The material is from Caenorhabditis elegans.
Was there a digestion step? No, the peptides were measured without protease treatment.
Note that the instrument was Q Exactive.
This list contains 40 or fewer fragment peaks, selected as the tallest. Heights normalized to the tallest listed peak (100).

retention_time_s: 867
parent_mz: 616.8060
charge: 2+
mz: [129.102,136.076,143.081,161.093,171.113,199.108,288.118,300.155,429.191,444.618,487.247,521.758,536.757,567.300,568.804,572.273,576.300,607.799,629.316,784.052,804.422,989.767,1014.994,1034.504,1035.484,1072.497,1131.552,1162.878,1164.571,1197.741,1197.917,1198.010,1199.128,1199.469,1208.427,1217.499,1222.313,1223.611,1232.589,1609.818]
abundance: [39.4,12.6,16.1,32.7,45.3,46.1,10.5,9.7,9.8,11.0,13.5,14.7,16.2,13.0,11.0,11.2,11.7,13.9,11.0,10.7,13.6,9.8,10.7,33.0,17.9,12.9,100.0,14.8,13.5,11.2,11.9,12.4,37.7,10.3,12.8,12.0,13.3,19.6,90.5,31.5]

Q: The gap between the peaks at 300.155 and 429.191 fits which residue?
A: The step is 129.036; glutamate (E) has residue mass 129.043 and matches it.

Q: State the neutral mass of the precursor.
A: The expression (m/z − 1.00728) × 2 evaluates to 1231.597 Da.

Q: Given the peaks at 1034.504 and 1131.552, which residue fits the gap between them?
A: Gap of 97.048 observed, consistent with residue mass 97.053 for proline (P).

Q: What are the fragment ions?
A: [(161.093, "y2"), (576.300, "y6"), (804.422, "y8"), (1034.504, "y10"), (1131.552, "y11"), (199.108, "b2"), (300.155, "b3"), (429.191, "b4"), (1072.497, "b10"), (536.757, "b10^2+"), (572.273, "b11^2+"), (143.081, "y2-18"), (171.113, "a2"), (607.799, "p-18^2+"), (288.118, "SEA internal")]

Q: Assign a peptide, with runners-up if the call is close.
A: TPTEEVKSEAAA [0.99]

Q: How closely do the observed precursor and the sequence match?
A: Calculated m/z: 616.8039; error: +3.4 ppm.